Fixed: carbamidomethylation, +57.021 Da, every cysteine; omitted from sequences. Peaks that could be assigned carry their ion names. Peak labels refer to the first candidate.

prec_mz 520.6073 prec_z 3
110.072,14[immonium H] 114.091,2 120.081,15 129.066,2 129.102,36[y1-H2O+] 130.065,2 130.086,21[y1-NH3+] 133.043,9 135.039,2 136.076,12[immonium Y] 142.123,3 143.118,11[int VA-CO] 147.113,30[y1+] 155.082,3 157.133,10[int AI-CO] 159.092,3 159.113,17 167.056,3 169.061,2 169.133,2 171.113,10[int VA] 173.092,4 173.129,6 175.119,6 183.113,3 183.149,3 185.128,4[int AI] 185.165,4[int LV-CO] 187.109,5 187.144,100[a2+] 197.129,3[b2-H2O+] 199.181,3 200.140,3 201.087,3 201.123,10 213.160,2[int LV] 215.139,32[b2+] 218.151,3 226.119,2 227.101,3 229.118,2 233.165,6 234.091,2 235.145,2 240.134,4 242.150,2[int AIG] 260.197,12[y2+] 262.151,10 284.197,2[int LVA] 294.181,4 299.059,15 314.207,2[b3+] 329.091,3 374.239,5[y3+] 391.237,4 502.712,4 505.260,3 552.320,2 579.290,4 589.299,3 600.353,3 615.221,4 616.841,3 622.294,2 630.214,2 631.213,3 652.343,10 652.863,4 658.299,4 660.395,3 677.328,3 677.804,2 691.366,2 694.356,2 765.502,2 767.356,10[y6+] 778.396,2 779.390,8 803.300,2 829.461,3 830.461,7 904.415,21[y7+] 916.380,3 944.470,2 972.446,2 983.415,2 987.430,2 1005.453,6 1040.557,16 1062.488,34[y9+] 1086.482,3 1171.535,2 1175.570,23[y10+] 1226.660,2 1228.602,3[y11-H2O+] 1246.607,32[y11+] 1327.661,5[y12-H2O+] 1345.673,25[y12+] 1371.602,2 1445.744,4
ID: TLVAIGTHDYDNIK
How sure: almost certain, 99%
Chemical formula: C69H110N18O23
Calculated monoisotopic mass: 1558.7991 Da
Error: +0.6 ppm
Explained intensity: 61%
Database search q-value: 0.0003
Source protein: Phenylalanine--tRNA ligase beta subunit (NEMVEDRAFT_v1g188942, A7SEN4)
Observed mass: 1558.800 Da
Order not fixed by the main ion series: T1-L2, G6-T7, D9-D11

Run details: The sample analysed here came from Nematostella vectensis. The digestion used trypsin. Measured on Q Exactive. Fragments with a clear isotope pattern were recalculated as singly charged ions.